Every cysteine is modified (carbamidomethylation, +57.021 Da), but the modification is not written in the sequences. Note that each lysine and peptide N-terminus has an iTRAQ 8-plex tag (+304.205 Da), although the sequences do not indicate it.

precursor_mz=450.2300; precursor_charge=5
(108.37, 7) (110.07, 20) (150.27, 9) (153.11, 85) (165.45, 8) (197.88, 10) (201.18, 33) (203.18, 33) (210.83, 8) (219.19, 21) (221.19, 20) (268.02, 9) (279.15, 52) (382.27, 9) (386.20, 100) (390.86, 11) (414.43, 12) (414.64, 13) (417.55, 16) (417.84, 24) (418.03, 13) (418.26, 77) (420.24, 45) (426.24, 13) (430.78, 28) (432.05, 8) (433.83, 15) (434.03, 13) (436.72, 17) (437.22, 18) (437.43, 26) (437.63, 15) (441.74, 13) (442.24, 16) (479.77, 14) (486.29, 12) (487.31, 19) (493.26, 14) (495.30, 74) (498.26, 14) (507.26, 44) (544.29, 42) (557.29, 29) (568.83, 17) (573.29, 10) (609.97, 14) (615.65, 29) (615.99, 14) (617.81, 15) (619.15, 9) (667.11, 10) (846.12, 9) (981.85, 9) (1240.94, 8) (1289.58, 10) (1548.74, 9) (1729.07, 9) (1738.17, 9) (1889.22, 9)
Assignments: y5^2+ (479.77); y6^2+ (544.29); y7^2+ (617.81); y12^3+ (609.97); b1 (420.24); b2 (557.29); b2^2+ (279.15); b4^2+ (386.20); b6^2+ (507.26); b8 (1289.58); y5-98^2+ (430.78); y6-98^2+ (495.30); y7-98^2+ (568.83); b6-18^2+ (498.26); precursor-64^5+ (437.43); imm(H) (110.07); precursor-64^5+ iso1 (437.63)
Proposed peptide: DHVDELM(+15.99)EIRAS(+79.97)K [99%]
Modifications: oxidation on M7 and phosphorylation on S12; Elemental formula: C78[13C]14H156N25[15N]2O33PS; Bond coverage: 6 of 12; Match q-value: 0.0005; Species: Phaeodactylum tricornutum; Neutral mass: 2246.114 Da; Order not shown by the fragments: V3-D4, E5-L6, I9-K13

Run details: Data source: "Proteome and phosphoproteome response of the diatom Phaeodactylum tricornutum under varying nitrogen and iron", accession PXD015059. Origin (species): Phaeodactylum tricornutum. Experimental condition: material: cells. Protein digestion was performed with trypsin. Instrument: LTQ Orbitrap Velos.